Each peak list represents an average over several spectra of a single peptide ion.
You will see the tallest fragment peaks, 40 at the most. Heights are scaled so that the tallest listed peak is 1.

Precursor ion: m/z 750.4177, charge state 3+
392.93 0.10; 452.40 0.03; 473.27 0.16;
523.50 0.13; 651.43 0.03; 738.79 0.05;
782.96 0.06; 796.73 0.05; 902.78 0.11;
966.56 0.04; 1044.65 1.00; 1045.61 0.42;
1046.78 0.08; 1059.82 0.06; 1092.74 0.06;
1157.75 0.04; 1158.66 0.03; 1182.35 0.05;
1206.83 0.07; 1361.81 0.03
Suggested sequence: (itraq8)-FHSLVGFLPYPQLSPSR
Probability: 0.99
Explained intensity: 76%; Backbone bonds with an ion: 7 of 16
Assigned peaks:
392.93 0.10 "y7^2+"; 452.40 0.03 "b1"; 473.27 0.16 "b6^2+";
523.50 0.13 "?"; 651.43 0.03 "?"; 738.79 0.05 "?";
782.96 0.06 "?"; 796.73 0.05 "?"; 902.78 0.11 "b13^2+";
966.56 0.04 "?"; 1044.65 1.00 "y9"; 1045.61 0.42 "y9 isotope";
1046.78 0.08 "?"; 1059.82 0.06 "?"; 1092.74 0.06 "b7";
1157.75 0.04 "y10"; 1158.66 0.03 "y10 isotope"; 1182.35 0.05 "?";
1206.83 0.07 "?"; 1361.81 0.03 "y12"

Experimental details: Material from Arabidopsis thaliana was analysed. Precursor fragmentation: CID. Fragments were measured at unit resolution, so match them within 0.5 m/z.